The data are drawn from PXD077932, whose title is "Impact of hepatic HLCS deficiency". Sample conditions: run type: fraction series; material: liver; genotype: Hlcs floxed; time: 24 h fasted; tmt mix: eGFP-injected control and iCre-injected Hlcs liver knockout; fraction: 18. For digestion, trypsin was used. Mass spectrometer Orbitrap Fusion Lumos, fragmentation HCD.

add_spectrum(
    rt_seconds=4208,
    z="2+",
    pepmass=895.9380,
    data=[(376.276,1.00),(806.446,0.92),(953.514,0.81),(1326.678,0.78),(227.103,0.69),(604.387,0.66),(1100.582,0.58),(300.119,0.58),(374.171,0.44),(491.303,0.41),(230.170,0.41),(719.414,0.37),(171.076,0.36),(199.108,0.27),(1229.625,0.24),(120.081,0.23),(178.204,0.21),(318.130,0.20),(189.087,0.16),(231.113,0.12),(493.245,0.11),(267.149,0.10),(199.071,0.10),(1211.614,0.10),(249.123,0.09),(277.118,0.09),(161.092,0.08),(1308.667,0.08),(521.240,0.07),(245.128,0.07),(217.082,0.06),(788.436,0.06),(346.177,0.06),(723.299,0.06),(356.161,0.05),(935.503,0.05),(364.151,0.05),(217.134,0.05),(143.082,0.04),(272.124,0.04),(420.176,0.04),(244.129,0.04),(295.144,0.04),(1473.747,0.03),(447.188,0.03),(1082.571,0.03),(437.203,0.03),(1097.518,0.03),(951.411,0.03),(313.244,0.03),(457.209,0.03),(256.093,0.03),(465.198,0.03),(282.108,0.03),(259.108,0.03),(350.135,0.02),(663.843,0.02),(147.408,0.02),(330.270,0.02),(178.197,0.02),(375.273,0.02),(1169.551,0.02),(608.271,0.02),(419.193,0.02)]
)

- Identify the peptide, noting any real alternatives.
  TSEFPEFFSDLDK[TMT6plex]
Conf.: 0.99
Lower-ranked matches: nothing close

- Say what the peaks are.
  376.28 y1 | 491.30 y2 | 604.39 y3 | 719.41 y4 | 806.45 y5 | 953.51 y6 | 1100.58 y7 | 1229.63 y8 | 1326.68 y9 | 663.84 y9^2+ | 1473.75 y10 | 189.09 b2 | 318.13 b3 | 465.20 b4 | 788.44 y5-H2O | 935.50 y6-H2O | 1082.57 y7-H2O | 1211.61 y8-H2O | 1308.67 y9-H2O | 171.08 b2-H2O | 300.12 b3-H2O | 447.19 b4-H2O | 161.09 a2 | 437.20 a4 | 199.07 internal SE-H2O | 199.11 internal PE-CO | 217.08 internal SE | 217.13 internal FP-CO | 227.10 internal PE | 245.13 internal FP | 249.12 internal EF-CO | 259.11 internal EF-H2O | 267.15 internal FF-CO | 277.12 internal EF | 295.14 internal FF | 350.14 internal FSD | 356.16 internal EFP-H2O | 364.15 internal SEF | 374.17 internal EFP | 521.24 internal FPEF | 608.27 internal PEFFS | 723.30 internal PEFFSD | 120.08 F immonium | 230.17 whole tag

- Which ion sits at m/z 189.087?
  Ion: b2. m/z: 189.087. Corresponds to the first 2 residues (TS), charge 1+.

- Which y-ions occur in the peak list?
  y1, y2, y3, y4, y5, y6, y7, y8, y9 and y10.

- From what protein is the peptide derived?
  ATP-binding cassette sub-family A member 6 (Abca6, Q8K441), residues 753 to 765.